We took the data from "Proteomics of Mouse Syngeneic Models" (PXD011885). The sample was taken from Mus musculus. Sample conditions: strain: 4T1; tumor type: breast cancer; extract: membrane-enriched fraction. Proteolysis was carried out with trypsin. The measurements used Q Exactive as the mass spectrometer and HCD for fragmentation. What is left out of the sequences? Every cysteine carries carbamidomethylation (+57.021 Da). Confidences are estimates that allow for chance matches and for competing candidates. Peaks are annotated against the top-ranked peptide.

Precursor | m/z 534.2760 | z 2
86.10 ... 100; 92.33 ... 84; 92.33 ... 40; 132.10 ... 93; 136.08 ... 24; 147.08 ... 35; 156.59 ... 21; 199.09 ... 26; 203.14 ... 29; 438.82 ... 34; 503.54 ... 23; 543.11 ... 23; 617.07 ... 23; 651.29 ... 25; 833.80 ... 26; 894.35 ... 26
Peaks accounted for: y1 = 132.10, y2 = 203.14, imm L/I = 86.10, imm Y = 136.08
Peptide call: VDYSWLTAL, probability 90%
Modifications: none; Elemental formula: C51H74N10O15; Monoisotopic mass: 1066.5335 Da; Mass error: +3.7 ppm; Explained intensity: 39%; Precursor neutral mass: 1066.537 Da; Residues whose order the peaks leave open: V1-T7